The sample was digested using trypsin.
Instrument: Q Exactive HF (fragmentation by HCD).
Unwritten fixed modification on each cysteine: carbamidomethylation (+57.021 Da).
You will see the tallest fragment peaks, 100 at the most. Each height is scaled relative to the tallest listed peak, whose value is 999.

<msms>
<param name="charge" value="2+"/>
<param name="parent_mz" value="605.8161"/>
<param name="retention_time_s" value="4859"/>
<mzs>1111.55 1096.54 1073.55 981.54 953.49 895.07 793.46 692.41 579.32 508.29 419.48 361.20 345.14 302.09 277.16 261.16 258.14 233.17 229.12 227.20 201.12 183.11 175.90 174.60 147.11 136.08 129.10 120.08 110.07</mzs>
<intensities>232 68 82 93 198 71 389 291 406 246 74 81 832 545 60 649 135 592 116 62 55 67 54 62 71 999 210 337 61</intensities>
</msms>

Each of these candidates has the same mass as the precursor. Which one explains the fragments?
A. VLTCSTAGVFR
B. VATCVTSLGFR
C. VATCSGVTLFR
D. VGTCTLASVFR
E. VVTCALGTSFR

VGTCTLASVFR, candidate D. b and y ion matches: 1 for A, 2 for B, 2 for C, 7 for D and 1 for E.

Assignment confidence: firm
Peak assignments: 120.08 -> imm(F), 129.10 -> a2+, 258.14 -> b3+, 508.29 -> y4+, 579.32 -> y5+, 692.41 -> y6+, 793.46 -> y7+, 953.49 -> y8+, 1111.55 -> y10+